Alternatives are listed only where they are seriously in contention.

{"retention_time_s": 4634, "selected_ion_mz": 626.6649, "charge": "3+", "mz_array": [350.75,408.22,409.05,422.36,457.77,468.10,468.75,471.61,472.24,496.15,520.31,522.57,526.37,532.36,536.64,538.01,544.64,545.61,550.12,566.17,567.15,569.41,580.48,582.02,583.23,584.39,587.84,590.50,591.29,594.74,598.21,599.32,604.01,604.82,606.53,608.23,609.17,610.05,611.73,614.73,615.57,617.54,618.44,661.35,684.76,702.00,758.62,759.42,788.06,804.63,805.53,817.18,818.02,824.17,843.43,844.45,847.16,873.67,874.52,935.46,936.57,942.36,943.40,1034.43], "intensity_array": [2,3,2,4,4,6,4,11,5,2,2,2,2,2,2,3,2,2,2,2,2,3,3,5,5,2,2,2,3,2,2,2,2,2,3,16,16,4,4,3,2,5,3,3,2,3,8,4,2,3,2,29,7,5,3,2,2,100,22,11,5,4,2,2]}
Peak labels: {"y8": 935.46, "y9 +V": 1034.43, "b7": 843.43, "b8 +V": 942.36, "b8^2+": 471.61, "b14^2+": 817.18, "b15^2+ +I": 873.67, "b7 isotope": 844.45, "y8 isotope": 936.57, "b8 isotope": 943.40}
Rank 1: DDPRYPVVPVHLDEII via the M+1 peak (99%)
Elemental formula: C86H133N21O26; Matched intensity: 45%; Stretches of unproven order: D1-V7, P9-E14

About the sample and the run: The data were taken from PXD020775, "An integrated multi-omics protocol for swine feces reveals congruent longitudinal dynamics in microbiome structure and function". Sample species: Sus scrofa domesticus. Proteins were digested with trypsin. Precursors were fragmented using CID; instrument: LTQ Orbitrap Velos. Fragment m/z values are accurate only to about 0.5.